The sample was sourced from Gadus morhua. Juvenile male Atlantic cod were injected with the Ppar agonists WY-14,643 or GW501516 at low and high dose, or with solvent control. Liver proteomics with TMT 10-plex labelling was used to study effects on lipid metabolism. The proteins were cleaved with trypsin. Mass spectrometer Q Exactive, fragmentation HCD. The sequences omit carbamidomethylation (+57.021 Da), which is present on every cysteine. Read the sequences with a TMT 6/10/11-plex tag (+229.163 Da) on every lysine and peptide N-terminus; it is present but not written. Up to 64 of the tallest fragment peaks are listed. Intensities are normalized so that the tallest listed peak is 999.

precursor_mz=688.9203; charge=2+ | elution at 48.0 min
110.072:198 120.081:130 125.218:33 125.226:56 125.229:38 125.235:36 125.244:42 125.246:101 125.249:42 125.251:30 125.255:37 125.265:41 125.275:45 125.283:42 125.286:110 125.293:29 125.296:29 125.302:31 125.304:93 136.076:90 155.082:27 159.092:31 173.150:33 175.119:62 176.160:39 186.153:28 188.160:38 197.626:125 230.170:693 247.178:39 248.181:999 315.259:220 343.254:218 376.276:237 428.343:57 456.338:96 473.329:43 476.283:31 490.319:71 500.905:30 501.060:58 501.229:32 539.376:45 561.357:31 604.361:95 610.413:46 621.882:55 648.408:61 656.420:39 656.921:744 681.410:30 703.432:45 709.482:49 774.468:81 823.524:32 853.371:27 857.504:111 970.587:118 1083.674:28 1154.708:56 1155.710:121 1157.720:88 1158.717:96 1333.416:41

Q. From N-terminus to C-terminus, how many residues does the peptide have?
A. The peptide has 8 residues.

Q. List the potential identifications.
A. ILM(+15.99)AVNNK
Est. probability: 0.99
Alternatives: n/a

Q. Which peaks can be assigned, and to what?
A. y1 376.276 | y2 490.319 | y3 604.361 | y4 703.432 | y5 774.468 | b1 343.254 | b2 456.338 | y6-64 857.504 | y7-64 970.587 | b3-64 539.376 | b4-64 610.413 | b5-64 709.482 | b6-64 823.524 | a1 315.259 | a2 428.343 | prec-64^2 656.921 | intact tag 230.170

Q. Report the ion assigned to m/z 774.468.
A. Identity of m/z 774.468: y5 - the last 5 residues (AVNNK), charge 1+.